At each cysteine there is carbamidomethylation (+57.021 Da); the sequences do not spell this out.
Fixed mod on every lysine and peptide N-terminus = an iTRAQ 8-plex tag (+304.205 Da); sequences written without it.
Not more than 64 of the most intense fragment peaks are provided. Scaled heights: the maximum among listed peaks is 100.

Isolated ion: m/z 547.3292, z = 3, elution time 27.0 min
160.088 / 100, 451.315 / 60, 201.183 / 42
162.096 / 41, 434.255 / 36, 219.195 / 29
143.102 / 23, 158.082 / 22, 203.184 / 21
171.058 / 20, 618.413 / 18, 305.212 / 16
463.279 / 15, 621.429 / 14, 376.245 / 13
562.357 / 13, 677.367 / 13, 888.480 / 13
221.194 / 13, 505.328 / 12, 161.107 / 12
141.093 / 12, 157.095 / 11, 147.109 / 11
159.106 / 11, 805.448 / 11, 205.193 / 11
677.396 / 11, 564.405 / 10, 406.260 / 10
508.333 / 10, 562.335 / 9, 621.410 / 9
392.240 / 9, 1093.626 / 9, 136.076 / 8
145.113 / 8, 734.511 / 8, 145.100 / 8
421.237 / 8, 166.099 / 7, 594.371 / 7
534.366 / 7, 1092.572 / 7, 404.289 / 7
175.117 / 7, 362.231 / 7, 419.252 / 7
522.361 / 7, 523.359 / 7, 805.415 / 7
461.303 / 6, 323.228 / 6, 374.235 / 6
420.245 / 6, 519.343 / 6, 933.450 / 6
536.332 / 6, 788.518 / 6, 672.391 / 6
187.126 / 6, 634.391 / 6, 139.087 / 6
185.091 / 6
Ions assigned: 305.212 cleaved tag | 406.260 b1 | 451.315 y1 | 463.279 b2 | 534.366 a3 | 562.357 b3 | 564.405 y2 | 621.429 y3 | 677.367 b4 | 734.511 y4 | 805.448 b5 | 888.480 b6-H2O
Possible identities:
- TGVDQTLGLK, 99%
Mods: only the fixed ones | Elemental formula: C58[13C]14H126N18[15N]2O22 | Monoisotopic mass: 1638.9766 Da | Error: -6.6 ppm | Share of listed intensity explained: 22% | Backbone bonds with an ion: 9 of 9 | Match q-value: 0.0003 | Source protein: Zinc finger protein 280C (Znf280c, Q6P3Y5) | Location: 171-180 | Order not fixed by the main ion series: none

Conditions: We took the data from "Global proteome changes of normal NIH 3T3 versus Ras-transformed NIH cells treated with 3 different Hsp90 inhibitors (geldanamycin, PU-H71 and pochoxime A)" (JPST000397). Sampled organism(s): Mus musculus. Sample conditions: material: cultured fibroblast cells; time: 24 h treatment; medium: DMEM with 10% fetal bovine serum; mixed in run: normal NIH-3T3 and Ras-transformed NIH-3T3 cells treated with vehicle (DMSO), geldanamycin, PU-H71 or pochoxime A. The digest was prepared with trypsin. Acquired on TripleTOF 5600.